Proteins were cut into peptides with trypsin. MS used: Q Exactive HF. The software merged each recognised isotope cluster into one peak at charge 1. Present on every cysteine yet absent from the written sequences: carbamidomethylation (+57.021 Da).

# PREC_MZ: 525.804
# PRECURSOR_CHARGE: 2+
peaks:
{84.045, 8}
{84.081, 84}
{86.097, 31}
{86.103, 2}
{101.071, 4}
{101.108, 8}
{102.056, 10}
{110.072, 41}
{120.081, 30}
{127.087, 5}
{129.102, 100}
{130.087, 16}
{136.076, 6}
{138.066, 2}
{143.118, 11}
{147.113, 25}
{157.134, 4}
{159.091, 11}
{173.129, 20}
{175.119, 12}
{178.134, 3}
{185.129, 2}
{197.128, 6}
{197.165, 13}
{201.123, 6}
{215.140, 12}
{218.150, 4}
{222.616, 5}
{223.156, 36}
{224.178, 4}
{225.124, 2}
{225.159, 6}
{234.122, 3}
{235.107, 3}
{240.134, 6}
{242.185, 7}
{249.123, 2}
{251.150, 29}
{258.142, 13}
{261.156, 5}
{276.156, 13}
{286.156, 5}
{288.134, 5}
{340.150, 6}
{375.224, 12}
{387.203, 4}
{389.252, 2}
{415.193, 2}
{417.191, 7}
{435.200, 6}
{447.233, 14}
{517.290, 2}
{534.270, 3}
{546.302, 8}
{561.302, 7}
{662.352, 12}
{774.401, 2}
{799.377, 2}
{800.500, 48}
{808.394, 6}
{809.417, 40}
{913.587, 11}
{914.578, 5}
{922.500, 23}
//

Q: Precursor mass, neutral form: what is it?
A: Neutral mass: 1049.593 Da; formula: (m/z − 1.00728) × 2.

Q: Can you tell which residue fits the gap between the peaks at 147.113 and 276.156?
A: The gap is 129.043, which matches glutamate (E), residue mass 129.043.

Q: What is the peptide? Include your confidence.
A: KLFTWVEK [0.99]

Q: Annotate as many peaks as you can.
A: 84.045: imm(E-H2O); 84.081: imm(K-NH3); 86.097: imm(L/I); 101.108: a1; 102.056: imm(E); 120.081: imm(F); 129.102: y1-H2O; 130.087: y1-NH3; 147.113: y1; 159.091: imm(W); 224.178: b2-H2O; 225.159: b2-NH3; 242.185: b2; 258.142: y2-H2O; 276.156: y2; 375.224: y3; 387.203: int. TWV; 389.252: b3; 417.191: int. FTW-H2O; 435.200: int. FTW; 517.290: precursor-NH3^2; 534.270: int. FTWV; 561.302: y4; 662.352: y5; 809.417: y6; 922.500: y7

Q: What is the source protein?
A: alcohol dehydrogenase (NADP(+)) (BJF96_g9939, A0AA44W8G8), residues 318 to 325; the same sequence is also encoded elsewhere (other genes: 1).

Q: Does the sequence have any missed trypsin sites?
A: Number missed: 1, directly after K1.

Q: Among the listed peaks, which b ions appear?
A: b2 and b3.